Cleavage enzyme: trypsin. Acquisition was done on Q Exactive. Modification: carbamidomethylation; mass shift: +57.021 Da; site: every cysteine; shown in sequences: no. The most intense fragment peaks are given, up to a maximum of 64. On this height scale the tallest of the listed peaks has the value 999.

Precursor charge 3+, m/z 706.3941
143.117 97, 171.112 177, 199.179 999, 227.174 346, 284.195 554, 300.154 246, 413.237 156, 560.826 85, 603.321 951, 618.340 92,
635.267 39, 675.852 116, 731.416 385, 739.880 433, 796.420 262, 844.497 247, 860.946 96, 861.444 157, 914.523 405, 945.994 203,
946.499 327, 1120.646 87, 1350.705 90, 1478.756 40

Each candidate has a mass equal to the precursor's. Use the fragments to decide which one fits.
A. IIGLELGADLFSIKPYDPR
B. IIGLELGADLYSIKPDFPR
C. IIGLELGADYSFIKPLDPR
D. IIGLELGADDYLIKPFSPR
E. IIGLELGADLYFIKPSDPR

(D)
Matched b and y ion counts: 10 for A, 10 for B, 10 for C, 15 for D and 10 for E.

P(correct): 99%
Peak labels:
mz,ion
199.18,a2
603.32,y5
284.20,b3
739.88,y13^2+
731.42,y6
227.17,b2
946.50,y17^2+ isotope
796.42,y14^2+
844.50,y7
300.15,int. GLE
945.99,y17^2+
171.11,int. IG
861.44,y15^2+ isotope
413.24,int. IGLE
675.85,y11^2+
143.12,int. IG-28
860.95,y15^2+
618.34,y10^2+
1350.71,y11
1120.65,y9
560.83,y9^2+
1478.76,y13